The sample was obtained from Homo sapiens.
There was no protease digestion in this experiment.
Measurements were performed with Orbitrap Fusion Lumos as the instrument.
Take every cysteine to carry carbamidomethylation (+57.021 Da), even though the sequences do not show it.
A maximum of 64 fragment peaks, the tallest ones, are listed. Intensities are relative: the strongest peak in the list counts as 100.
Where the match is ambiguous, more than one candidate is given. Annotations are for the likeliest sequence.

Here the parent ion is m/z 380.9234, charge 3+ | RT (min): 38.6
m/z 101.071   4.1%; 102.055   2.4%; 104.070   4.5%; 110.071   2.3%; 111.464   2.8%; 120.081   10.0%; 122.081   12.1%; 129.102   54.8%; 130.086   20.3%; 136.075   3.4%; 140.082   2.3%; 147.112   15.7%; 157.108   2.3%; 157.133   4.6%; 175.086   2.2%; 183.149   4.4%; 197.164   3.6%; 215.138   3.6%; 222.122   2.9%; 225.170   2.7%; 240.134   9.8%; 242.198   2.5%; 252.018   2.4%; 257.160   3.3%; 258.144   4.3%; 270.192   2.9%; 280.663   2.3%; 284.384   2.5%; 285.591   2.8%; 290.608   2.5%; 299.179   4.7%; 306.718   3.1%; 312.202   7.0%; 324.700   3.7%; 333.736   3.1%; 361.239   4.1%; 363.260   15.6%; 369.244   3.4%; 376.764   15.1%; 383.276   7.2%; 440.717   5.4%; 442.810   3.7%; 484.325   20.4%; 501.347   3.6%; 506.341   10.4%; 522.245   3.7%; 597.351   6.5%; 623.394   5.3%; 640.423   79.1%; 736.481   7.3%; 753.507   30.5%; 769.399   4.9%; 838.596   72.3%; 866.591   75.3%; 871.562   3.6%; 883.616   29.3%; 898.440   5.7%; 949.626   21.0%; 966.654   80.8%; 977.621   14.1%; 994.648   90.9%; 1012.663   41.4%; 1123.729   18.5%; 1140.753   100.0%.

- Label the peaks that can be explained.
  y1 147.112, y7 871.562, b2 270.192, b3 383.276, b4 484.325, b5 640.423, b6 753.507, b7 866.591, b8 994.648, y1-H2O 129.102, y1-NH3 130.086, y2-H2O 257.160, y2-NH3 258.144, b5-NH3 623.394, b5-NH3++ 312.202, b6-NH3 736.481, b8-NH3 977.621, a2 242.198, a7 838.596, a8 966.654, p 1140.753, int(LT) 215.138, Q immonium 101.071

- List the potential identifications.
  RLLTRILQK
P(correct): 0.99
Next best: none close

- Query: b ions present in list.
  b2, b3, b4, b5, b6, b7 and b8.

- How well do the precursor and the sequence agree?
  Calc. m/z 380.9240, error -1.7 ppm.

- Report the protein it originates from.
  COMM domain-containing protein 10 (COMMD10, Q9Y6G5), residues 32 to 40.